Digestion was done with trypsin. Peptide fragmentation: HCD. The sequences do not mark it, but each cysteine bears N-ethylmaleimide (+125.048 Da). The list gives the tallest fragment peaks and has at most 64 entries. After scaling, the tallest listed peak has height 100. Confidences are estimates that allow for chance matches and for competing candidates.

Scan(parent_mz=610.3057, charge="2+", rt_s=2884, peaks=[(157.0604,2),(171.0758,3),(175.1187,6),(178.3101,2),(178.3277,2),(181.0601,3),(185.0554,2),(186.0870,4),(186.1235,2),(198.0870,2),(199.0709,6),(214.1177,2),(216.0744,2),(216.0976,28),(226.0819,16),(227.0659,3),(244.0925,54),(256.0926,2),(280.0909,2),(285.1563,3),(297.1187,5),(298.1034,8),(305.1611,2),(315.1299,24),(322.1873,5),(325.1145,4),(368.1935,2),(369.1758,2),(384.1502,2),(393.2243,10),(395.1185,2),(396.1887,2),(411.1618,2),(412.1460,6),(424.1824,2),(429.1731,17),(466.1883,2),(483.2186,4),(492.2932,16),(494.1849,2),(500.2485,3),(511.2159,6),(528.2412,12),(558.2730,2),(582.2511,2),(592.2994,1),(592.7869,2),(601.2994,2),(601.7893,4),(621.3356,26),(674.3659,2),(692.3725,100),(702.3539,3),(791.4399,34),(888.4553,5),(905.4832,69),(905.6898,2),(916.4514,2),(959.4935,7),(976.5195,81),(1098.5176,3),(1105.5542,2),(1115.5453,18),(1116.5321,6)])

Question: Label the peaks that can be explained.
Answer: y1 at 175.1187; y2 at 322.1873; y3 at 393.2243; y4 at 492.2932; y5 at 621.3356; y6 at 692.3725; y7 at 791.4399; y8 at 905.4832; y9 at 976.5195; y10 at 1105.5542; b2 at 244.0925; b3 at 315.1299; b4 at 429.1731; b5 at 528.2412; y2-NH3 at 305.1611; y6-H2O at 674.3659; y8-NH3 at 888.4553; y9-NH3 at 959.4935; b2-H2O at 226.0819; b2-NH3 at 227.0659; b3-H2O at 297.1187; b3-NH3 at 298.1034; b4-H2O at 411.1618; b4-NH3 at 412.1460; b5-NH3 at 511.2159; b6-NH3 at 582.2511; a2 at 216.0976; a5 at 500.2485; precursor-H2O++ at 601.2994; precursor-NH3++ at 601.7893; int. AN at 186.0870; int. NV-CO at 186.1235; int. NV at 214.1177; int. ANV at 285.1563

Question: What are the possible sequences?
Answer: NEANVAEVAFR
Reliability: 99%

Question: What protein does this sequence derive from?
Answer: U3 small nucleolar RNA-associated protein 5 (Rt10032_c18g5960, A0A511KNI1, Rhodotorula toruloides), residues 417 to 427 (shared; other genes: 1).

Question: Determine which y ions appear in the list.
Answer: y1, y2, y3, y4, y5, y6, y7, y8, y9 and y10.